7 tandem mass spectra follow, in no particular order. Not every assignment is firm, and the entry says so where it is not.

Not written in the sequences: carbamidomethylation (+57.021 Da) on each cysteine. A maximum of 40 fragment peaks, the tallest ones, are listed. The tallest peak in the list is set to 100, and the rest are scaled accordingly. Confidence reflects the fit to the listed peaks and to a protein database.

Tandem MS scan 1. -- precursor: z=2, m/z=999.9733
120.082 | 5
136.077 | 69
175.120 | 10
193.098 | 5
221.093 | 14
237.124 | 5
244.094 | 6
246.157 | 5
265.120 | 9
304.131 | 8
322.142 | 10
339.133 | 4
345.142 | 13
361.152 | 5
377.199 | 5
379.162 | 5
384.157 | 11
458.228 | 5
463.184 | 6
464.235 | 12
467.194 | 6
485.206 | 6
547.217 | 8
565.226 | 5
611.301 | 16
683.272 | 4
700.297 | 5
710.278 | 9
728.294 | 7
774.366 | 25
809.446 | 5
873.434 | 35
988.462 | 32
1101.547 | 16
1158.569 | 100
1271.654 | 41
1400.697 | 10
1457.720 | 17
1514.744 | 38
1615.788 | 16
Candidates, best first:
1. YGYTGGEIGLDVYFSMAR | 0.99
Chemical formula: C91H131N21O28S | Precursor mass error: +6.4 ppm | Order not shown by the fragments: Y1-G2
Fragment matches: 175.120 y1; 246.157 y2; 377.199 y3; 464.235 y4; 611.301 y5; 774.366 y6; 873.434 y7; 988.462 y8; 1101.547 y9; 1158.569 y10; 1271.654 y11; 1400.697 y12; 1457.720 y13; 1514.744 y14; 1615.788 y15; 221.093 b2; 384.157 b3; 485.206 b4; 728.294 b7; 467.194 b4-H2O; 710.278 b7-H2O; 193.098 a2; 700.297 a7; 237.124 int. YT-CO; 244.094 int. GGE; 265.120 int. YT; 304.131 int. GYT-H2O; 322.142 int. GYT; 345.142 int. TGGE; 379.162 int. GYTG; 120.082 immonium F; 136.077 immonium Y

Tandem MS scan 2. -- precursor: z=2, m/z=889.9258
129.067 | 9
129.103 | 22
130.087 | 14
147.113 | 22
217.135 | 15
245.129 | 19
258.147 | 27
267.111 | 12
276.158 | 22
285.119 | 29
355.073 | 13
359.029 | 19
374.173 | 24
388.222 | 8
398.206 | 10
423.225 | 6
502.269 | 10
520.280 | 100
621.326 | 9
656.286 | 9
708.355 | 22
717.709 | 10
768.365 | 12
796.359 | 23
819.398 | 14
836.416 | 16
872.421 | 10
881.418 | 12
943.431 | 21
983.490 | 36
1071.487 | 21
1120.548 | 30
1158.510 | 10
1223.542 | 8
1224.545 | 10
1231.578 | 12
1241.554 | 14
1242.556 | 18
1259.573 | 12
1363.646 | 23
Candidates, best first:
1. GASSIDQHFQSTPFEK | 0.99
Chemical formula: C78H115N21O27 | Precursor mass error: +5.6 ppm | Order not shown by the fragments: G1-A2, S3-I5, D6-Q7
Fragment matches: 147.113 y1; 276.158 y2; 423.225 y3; 520.280 y4; 621.326 y5; 708.355 y6; 836.416 y7; 983.490 y8; 1120.548 y9; 1363.646 y11; 129.067 b2; 796.359 b8; 943.431 b9; 1071.487 b10; 1158.510 b11; 1259.573 b12; 129.103 y1-H2O; 130.087 y1-NH3; 258.147 y2-H2O; 502.269 y4-H2O; 819.398 y7-NH3; 1231.578 y10-NH3; 285.119 b4-H2O; 398.206 b5-H2O; 1241.554 b12-H2O; 1242.556 b12-NH3; 768.365 a8; 881.418 prec-NH3^2; 217.135 int. PF-CO; 245.129 int. PF; 374.173 int. PFE

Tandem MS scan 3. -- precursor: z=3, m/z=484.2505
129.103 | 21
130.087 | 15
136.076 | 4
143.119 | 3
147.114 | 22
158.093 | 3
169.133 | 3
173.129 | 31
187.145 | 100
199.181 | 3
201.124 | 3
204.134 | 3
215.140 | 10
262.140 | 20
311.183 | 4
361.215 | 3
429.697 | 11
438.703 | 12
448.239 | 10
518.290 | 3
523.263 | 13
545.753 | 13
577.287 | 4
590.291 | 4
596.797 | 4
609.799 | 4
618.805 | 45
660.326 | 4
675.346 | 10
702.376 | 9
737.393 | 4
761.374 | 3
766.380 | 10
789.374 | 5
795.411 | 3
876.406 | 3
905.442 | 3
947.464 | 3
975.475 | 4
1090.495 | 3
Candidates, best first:
1. TLGPRPDHESVDK | 0.99
Chemical formula: C61H99N19O22 | Precursor mass error: +5.8 ppm | Order not shown by the fragments: P4-D7
Fragment matches: 147.114 y1; 262.140 y2; 361.215 y3; 448.239 y4; 577.287 y5; 590.291 y10^2; 618.805 y11^2; 675.346 y12^2; 215.140 b2; 737.393 b7; 129.103 y1-H2O; 130.087 y1-NH3; 609.799 y11-H2O^2; 187.145 a2; 311.183 int. GPR

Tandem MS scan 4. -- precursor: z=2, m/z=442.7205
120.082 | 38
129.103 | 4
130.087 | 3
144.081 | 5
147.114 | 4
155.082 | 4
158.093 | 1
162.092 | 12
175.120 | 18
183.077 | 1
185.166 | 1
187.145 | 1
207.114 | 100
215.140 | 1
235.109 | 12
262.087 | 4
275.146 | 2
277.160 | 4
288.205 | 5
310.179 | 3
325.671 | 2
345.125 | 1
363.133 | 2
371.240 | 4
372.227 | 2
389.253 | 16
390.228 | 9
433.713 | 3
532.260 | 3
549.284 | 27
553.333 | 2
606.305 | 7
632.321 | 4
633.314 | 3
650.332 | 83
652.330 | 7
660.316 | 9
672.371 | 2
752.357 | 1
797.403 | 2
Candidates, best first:
1. SFTCTLR | 0.99
Chemical formula: C37H61N11O12S | Precursor mass error: +4.8 ppm | Order not shown by the fragments: none
Fragment matches: 175.120 y1; 288.205 y2; 389.253 y3; 549.284 y4; 275.146 y4^2; 650.332 y5; 325.671 y5^2; 797.403 y6; 235.109 b2; 158.093 y1-NH3; 371.240 y3-H2O; 372.227 y3-NH3; 532.260 y4-NH3; 632.321 y5-H2O; 207.114 a2; 433.713 prec-H2O^2; 187.145 int. TL-CO; 215.140 int. TL; 262.087 int. TC; 345.125 int. TCT-H2O; 363.133 int. TCT; 120.082 immonium F

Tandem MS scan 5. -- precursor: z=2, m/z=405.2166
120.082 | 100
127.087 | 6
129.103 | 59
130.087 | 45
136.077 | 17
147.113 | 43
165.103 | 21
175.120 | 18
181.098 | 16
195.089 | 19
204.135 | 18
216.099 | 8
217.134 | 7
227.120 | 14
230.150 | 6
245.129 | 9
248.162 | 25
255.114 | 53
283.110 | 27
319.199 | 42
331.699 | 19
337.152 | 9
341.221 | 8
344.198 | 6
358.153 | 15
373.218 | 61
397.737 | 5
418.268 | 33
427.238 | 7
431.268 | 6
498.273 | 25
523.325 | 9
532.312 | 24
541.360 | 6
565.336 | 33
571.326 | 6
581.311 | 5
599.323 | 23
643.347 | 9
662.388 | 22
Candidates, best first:
1. M[+15.9949]PFVATK | 0.99
Chemical formula: C37H60N8O10S | Precursor mass error: +4.1 ppm | Order not shown by the fragments: none
Fragment matches: 147.113 y1; 248.162 y2; 319.199 y3; 418.268 y4; 565.336 y5; 662.388 y6; 331.699 y6^2; 129.103 y1-H2O; 130.087 y1-NH3; 230.150 y2-H2O; 181.098 b2-CH4SO; 427.238 b4-CH4SO; 498.273 b5-CH4SO; 599.323 b6-CH4SO; 373.218 prec-CH4SO^2; 217.134 int. PF-CO; 245.129 int. PF; 344.198 int. PFV; 120.082 immonium F

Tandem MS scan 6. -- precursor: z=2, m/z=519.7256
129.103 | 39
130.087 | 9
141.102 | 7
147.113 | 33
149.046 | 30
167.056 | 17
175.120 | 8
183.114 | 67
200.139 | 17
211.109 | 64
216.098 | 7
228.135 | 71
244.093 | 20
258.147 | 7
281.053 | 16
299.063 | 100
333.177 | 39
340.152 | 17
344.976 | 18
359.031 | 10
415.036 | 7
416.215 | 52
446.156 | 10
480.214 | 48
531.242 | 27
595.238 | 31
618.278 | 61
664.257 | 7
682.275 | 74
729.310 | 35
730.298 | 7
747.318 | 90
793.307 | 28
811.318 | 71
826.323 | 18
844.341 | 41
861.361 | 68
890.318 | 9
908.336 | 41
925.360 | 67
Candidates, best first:
1. LNESDM[+15.9949]GEK | 0.99
Chemical formula: C40H67N11O19S | Precursor mass error: +3.0 ppm | Order not shown by the fragments: G7-E8
Fragment matches: 147.113 y1; 333.177 y3; 480.214 y4; 595.238 y5; 682.275 y6; 811.318 y7; 925.360 y8; 228.135 b2; 129.103 y1-H2O; 130.087 y1-NH3; 258.147 y2-H2O; 416.215 y4-CH4SO; 531.242 y5-CH4SO; 618.278 y6-CH4SO; 664.257 y6-H2O; 747.318 y7-CH4SO; 793.307 y7-H2O; 861.361 y8-CH4SO; 908.336 y8-NH3; 211.109 b2-NH3; 340.152 b3-NH3; 200.139 a2; 216.098 int. NE-CO; 244.093 int. NE; 446.156 int. NESD

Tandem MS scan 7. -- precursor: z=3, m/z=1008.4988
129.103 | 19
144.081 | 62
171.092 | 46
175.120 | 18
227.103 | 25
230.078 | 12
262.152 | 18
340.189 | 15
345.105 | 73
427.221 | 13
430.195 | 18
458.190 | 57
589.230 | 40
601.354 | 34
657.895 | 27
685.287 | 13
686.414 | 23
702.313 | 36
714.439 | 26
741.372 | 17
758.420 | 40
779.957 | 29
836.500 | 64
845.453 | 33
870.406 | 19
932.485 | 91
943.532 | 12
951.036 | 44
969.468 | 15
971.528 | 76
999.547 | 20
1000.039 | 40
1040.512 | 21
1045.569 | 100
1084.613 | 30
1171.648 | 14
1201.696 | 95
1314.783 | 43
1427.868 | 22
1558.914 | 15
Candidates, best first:
1. IKEEQGQIAEAADLMQEVAVETFGAM[+15.9949]AK | 0.60
2. something unlisted | 0.40
Fragment matches: 741.372 y7; 870.406 y8; 969.468 y9; 1040.512 y10; 129.103 y1-H2O

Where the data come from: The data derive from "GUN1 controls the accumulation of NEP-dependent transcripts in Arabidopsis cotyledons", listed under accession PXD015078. The sample derives from Arabidopsis thaliana. Cleaved with trypsin. Acquired on Q Exactive.